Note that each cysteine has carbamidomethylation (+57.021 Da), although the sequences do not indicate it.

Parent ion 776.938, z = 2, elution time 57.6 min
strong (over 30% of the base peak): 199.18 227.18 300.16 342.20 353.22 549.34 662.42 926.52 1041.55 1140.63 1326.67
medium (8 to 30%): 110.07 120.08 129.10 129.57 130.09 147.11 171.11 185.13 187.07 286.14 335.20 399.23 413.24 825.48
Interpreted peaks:
internal AV	171.11
y(1)	185.13
internal DA	187.07
a(2)	199.18
b(2)	227.18
internal DAV	286.14
internal LDA	300.16
b(3)	342.20
y(3)	353.22
internal LDAV	399.23
b(4)	413.24
y(5)	549.34
y(6)	662.42
y(7)	825.48
y(8)	926.52
y(9)	1041.55
y(10)	1140.63
Possible identities:
* LLDAVDTYIPVPAR[+10.0083]: firm, 99%
Mods: a heavy SILAC label on R14
Intensity explained: 85%
Bond coverage: 10 of 13
Protein match: Elongation factor Tu, mitochondrial (TUFM, P49411)

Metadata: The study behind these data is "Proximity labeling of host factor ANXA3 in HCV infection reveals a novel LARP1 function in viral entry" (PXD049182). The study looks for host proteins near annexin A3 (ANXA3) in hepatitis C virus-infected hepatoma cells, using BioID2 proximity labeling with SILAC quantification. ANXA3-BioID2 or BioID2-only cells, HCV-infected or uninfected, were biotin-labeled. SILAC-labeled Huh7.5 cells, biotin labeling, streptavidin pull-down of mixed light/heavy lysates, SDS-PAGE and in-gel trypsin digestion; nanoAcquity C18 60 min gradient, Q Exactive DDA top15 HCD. The digesting enzyme was trypsin. MS/MS on Q Exactive, fragmentation by HCD.